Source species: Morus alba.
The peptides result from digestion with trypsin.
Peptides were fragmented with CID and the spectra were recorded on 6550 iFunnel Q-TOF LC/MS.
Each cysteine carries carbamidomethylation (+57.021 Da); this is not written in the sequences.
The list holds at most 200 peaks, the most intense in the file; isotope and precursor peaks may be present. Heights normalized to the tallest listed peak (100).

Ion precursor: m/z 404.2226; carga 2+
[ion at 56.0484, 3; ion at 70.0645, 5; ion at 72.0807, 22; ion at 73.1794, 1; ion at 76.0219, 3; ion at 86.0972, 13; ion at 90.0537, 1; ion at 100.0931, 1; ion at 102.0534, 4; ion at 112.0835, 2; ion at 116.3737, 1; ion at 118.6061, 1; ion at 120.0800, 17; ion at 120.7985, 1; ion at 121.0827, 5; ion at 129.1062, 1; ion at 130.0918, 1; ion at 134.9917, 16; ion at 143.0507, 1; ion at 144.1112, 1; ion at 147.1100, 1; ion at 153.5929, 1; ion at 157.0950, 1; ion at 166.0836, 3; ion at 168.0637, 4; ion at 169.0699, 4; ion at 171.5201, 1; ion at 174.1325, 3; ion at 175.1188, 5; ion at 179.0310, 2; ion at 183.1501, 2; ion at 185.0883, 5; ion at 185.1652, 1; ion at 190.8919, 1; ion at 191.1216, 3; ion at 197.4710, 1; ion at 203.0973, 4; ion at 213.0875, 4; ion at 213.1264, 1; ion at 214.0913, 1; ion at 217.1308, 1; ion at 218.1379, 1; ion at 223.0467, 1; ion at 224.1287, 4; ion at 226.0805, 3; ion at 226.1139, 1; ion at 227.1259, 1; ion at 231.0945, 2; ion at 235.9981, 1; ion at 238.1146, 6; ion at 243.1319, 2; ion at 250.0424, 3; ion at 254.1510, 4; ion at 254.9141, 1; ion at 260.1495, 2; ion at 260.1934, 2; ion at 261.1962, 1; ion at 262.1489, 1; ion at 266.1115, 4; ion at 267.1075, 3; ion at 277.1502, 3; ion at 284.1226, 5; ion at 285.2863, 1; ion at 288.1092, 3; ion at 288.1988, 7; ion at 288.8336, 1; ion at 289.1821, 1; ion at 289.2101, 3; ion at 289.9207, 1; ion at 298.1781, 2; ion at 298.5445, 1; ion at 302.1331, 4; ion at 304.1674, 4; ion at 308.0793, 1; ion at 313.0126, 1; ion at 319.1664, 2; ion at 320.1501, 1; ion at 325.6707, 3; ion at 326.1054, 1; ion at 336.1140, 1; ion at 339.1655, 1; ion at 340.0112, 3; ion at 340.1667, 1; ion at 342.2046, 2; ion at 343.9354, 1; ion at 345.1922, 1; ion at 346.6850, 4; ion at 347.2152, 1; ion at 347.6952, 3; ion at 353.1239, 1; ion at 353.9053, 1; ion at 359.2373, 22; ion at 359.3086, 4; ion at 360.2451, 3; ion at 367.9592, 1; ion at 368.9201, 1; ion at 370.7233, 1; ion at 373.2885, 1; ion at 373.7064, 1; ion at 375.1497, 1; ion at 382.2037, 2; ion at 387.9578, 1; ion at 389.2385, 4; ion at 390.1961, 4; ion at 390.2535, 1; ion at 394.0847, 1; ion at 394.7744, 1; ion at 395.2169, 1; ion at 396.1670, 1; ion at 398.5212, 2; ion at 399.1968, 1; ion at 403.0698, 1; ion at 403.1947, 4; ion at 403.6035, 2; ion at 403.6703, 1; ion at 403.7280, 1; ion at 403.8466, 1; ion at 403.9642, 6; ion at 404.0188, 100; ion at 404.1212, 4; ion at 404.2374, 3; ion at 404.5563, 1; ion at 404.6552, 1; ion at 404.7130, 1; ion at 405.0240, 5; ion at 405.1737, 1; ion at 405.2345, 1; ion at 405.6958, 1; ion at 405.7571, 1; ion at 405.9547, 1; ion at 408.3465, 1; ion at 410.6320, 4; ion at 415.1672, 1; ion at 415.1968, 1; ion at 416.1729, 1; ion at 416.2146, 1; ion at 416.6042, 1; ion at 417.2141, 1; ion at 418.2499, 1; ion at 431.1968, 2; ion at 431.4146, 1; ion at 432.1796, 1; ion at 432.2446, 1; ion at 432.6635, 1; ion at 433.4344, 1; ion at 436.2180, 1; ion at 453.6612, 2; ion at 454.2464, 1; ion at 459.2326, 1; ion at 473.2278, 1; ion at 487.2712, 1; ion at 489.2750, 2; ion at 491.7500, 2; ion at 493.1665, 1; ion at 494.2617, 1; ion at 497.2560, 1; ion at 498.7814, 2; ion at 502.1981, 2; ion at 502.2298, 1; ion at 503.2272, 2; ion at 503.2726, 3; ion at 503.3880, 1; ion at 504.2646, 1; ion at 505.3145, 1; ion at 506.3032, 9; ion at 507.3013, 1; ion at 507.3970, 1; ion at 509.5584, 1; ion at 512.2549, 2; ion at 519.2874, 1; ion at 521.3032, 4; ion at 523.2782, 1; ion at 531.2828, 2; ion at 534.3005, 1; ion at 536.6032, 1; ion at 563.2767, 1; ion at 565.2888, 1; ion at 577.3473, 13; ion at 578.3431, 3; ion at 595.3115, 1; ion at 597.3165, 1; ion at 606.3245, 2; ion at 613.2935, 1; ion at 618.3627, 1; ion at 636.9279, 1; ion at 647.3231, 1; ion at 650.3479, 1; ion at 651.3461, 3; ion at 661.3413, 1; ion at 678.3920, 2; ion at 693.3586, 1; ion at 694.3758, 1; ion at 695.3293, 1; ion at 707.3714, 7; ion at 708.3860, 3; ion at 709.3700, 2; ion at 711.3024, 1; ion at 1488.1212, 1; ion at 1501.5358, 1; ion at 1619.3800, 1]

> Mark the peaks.
- 175.1188: y1
- 288.1988: y2
- 359.2373: y3
- 506.3032: y4
- 577.3473: y5
- 678.3920: y6
- 231.0945: b2
- 302.1331: b3
- 342.2046: y3-NH3
- 489.2750: y4-NH3
- 213.0875: b2-H2O
- 284.1226: b3-H2O
- 431.1968: b4-H2O
- 502.2298: b5-H2O
- 102.0534: a1
- 203.0973: a2
- 395.2169: p-H2O²⁺
- 86.0972: L/I immonium
- 120.0800: F immonium
- 121.0827: F immonium 13C
- 214.0913: b2-H2O 13C

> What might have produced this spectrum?
* ETAFAIR - near certain, 99%

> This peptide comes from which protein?
60S ribosomal protein L17-2 (L484_005471, W9S0F4, Morus notabilis), residues 40 to 46; the same sequence is also encoded elsewhere (other genes: 1).

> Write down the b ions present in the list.
b2 and b3.

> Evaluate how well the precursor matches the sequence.
theoretical_mz=404.2216; error=+2.5 ppm.

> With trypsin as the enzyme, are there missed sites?
Count: 0.